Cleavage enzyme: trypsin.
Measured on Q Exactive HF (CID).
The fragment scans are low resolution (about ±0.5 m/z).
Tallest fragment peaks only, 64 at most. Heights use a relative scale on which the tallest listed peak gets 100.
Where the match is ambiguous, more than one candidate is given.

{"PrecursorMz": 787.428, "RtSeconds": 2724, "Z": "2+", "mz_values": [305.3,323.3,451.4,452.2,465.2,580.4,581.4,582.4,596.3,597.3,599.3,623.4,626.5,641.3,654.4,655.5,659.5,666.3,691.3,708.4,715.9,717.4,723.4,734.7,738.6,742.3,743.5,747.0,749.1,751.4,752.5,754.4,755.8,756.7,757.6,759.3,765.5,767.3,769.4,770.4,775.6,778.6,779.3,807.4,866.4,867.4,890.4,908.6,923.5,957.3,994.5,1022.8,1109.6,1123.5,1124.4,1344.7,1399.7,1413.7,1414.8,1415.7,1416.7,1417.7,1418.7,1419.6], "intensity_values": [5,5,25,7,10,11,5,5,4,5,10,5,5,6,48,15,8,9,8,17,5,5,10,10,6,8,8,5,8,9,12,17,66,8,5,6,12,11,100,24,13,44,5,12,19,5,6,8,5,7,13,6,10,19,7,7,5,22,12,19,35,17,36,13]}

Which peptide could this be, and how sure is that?
(+304.21)-C(+57.02)SNTVQEK(+304.21) - 0.99

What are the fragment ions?
- y1, 451.4
- y1 isotope, 452.2
- b1, 465.2
- y2, 580.4
- y2 isotope, 581.4
- b3, 666.3
- y3-NH3, 691.3
- y3, 708.4
- b4, 767.3
- p-H2O++, 778.6
- y4, 807.4
- b5, 866.4
- b5 isotope, 867.4
- y5-H2O, 890.4
- y5, 908.6
- b6, 994.5
- y7, 1109.6
- b7, 1123.5
- b7 isotope, 1124.4

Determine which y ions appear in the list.
y1, y2, y3, y4, y5 and y7.